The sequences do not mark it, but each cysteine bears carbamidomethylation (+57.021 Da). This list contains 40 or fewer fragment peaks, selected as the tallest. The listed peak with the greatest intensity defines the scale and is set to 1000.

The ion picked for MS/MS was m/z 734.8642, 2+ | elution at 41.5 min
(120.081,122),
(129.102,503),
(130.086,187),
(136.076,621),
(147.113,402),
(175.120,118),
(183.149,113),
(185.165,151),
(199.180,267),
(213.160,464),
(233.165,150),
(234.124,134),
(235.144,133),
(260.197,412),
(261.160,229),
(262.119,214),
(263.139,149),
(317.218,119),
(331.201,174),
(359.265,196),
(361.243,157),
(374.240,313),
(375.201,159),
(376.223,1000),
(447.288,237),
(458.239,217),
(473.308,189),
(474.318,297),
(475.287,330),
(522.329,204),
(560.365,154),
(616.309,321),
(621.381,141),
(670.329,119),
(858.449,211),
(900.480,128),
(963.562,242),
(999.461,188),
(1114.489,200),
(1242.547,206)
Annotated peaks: immonium F 120.08, immonium Y 136.08, y1 175.12, a2 199.18, y5 670.33, y8 999.46, y9 1114.49, y10 1242.55
Best match: LIQDSNQYQFGR (probable, 90%)
Mods: none
Molecular formula: C64H97N19O21
Monoisotopic mass: 1467.7106 Da
Precursor mass error: +2.2 ppm
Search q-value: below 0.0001
Protein: Unconventional myosin-Va (Myo5c, E9Q1F5)
Protein's organism: Mus musculus
Observed mass: 1467.714 Da

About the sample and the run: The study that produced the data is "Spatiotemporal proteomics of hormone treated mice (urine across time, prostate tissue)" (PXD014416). Organism: Mus musculus. Experimental condition: material: prostate; treatment: untreated; time: 8 weeks. Proteins were digested with trypsin. MS/MS on Q Exactive, fragmentation by HCD.